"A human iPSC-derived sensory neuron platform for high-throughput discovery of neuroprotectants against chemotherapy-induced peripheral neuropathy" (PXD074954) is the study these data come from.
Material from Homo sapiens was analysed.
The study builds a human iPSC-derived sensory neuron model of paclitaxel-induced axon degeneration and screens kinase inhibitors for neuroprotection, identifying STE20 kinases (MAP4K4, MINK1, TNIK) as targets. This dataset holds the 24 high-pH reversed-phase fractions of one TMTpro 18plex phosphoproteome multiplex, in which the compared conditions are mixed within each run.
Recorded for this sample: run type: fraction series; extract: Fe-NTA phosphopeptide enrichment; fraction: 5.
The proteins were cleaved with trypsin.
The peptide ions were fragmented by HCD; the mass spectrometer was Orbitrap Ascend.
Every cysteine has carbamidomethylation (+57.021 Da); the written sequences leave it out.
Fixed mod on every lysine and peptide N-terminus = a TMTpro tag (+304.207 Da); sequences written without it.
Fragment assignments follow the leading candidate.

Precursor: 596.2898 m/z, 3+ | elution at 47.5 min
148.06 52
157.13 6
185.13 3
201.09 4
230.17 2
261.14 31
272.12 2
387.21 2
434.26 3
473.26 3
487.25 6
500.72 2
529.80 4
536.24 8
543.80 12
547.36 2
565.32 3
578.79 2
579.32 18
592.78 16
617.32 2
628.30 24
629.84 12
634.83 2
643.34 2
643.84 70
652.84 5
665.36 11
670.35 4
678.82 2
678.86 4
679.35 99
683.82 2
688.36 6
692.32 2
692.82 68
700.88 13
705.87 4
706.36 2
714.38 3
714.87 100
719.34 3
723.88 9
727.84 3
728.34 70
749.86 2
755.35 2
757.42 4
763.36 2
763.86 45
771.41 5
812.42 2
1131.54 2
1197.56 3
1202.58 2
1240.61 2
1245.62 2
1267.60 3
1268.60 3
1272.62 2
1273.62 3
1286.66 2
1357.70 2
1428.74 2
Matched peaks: 148.06 is y1; 261.14 is y2; 434.26 is b1; 500.72 is b5++; 536.24 is b6++; 592.78 is b7++; 628.30 is b8++; 692.82 is b9++; 728.34 is b10++; 763.86 is b11++; 617.32 is b3-H3PO4; 387.21 is b4-H3PO4++; 487.25 is b6-H3PO4++; 543.80 is b7-H3PO4++; 579.32 is b8-H3PO4++; 1286.66 is b9-H3PO4; 643.84 is b9-H3PO4++; 683.82 is b9-H2O++; 1357.70 is b10-H3PO4; 679.35 is b10-H3PO4++; 719.34 is b10-H2O++; 1428.74 is b11-H3PO4; 714.87 is b11-H3PO4++; 755.35 is b11-NH3++; 771.41 is b12-H3PO4++; 157.13 is internal AL-CO; 185.13 is internal AL; 201.09 is internal EA; 272.12 is internal AEA
Candidates, best first:
* ENS(ph)REALAEAALE (confidence 0.99)
Mods: phosphorylation on S3
Chemical formula: C65[13C]7H121N18[15N]2O30P
Calculated monoisotopic mass: 1785.8471 Da
Backbone bonds with an ion: 9 of 12
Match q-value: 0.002
Taxon: Homo sapiens
Precursor neutral mass: 1785.848 Da
Cleavage: one end was not made by the enzyme
Residues the ladder does not order: N2-E5